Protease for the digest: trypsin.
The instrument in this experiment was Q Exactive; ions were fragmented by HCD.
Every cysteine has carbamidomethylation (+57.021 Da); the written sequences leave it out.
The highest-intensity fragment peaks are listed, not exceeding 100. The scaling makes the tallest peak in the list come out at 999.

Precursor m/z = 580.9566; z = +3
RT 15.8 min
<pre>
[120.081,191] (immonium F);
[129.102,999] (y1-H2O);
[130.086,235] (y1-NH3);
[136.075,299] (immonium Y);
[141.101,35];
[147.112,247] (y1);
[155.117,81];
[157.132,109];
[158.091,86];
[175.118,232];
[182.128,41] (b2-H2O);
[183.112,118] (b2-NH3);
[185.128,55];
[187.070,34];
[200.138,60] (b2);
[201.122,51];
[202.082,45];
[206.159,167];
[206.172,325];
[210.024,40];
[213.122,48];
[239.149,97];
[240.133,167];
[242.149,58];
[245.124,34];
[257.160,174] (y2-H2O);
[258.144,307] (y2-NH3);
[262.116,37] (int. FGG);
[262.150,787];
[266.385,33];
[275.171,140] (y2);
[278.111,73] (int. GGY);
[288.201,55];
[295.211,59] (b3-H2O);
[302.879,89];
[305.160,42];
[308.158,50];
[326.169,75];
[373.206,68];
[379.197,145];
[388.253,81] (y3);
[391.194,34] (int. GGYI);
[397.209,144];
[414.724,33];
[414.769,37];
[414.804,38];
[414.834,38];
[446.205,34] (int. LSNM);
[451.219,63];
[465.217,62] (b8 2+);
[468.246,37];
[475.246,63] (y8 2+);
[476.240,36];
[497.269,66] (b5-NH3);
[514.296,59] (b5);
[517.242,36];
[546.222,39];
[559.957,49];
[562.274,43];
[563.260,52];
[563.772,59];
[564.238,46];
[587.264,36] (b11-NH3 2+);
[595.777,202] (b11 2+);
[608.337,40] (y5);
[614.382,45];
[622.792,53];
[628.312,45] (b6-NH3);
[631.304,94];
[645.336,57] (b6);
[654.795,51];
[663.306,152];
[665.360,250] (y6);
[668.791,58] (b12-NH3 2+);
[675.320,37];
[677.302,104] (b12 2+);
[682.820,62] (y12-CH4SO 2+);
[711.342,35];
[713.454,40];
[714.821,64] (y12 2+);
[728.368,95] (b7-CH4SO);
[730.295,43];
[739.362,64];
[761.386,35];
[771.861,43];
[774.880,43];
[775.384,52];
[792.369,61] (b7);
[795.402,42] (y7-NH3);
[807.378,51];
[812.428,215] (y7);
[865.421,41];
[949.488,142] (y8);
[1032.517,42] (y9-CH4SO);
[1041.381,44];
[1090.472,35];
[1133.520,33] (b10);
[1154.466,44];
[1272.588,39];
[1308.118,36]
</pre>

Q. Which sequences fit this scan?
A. {"KALSNMM(ox)HFGGYIQK": "secure"}

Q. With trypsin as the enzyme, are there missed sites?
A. Uncut after K1; total 1.

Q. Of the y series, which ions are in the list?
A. y1, y2, y3, y5, y6, y7, y8 and y12.

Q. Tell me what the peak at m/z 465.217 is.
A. The ion at m/z 465.217 is b8 2+, corresponding to the first 8 residues (KALSNMMH), charge 2+.